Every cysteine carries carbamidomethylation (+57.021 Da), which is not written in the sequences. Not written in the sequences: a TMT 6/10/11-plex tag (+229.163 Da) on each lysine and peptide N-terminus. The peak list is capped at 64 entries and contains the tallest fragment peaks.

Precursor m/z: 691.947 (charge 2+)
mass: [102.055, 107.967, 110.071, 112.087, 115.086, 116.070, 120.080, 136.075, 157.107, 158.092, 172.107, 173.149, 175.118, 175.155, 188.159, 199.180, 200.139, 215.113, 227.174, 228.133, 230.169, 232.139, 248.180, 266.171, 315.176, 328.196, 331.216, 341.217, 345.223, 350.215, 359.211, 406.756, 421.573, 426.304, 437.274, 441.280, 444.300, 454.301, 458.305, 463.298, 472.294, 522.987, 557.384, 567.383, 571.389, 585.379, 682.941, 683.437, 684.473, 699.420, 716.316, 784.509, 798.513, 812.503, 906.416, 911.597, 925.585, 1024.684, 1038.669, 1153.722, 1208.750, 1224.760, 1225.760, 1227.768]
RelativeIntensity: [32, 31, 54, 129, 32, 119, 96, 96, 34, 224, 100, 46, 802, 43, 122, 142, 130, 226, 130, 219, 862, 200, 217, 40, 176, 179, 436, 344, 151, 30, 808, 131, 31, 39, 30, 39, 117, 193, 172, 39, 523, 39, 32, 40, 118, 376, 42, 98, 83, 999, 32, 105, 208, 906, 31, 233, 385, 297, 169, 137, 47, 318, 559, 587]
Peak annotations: 175.118: y1 +R, 232.139: y2 +G, 345.223: y3 +L, 458.305: y4 +L, 571.389: y5 +I, 684.473: y6 +I, 798.513: y7 +N, 911.597: y8 +L, 1024.684: y9 +L, 359.211: b1 +E, 472.294: b2 +L, 585.379: b3 +L, 699.420: b4 +N, 812.503: b5 +I, 925.585: b6 +I, 1038.669: b7 +L, 157.107: y1-H2O, 158.092: y1-NH3, 215.113: y2-NH3, 328.196: y3-NH3, 441.280: y4-NH3, 331.216: a1, 444.300: a2, 557.384: a3, 784.509: a5, 682.941: precursor-H2O++, 683.437: precursor-NH3++, 199.180: internal LL-CO, 200.139: internal LN-CO, 227.174: internal LL, 228.133: internal LN, 341.217: internal LLN, 454.301: internal LLNI, 102.055: E immonium, 112.087: R-NH3 immonium, 230.169: intact tag
Proposed peptide: ELLNIILLGR, 99%
Explained intensity: 76%
Source protein: GTPase IMAP family member 8 (Gimap8, Q75N62)
Taxon: Mus musculus
Observed mass: 1381.879 Da
Stretches of unproven order: none

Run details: This sample is of Mus musculus origin. Recorded for this sample: material: CD4+ T cell blasts; extract: streptavidin affinity purification; mixed: p110δ-AviTag vs control pull-down, unstimulated vs TCR-stimulated. Digested with trypsin. The mass spectrometer used was Q Exactive Plus, with HCD as the fragmentation method.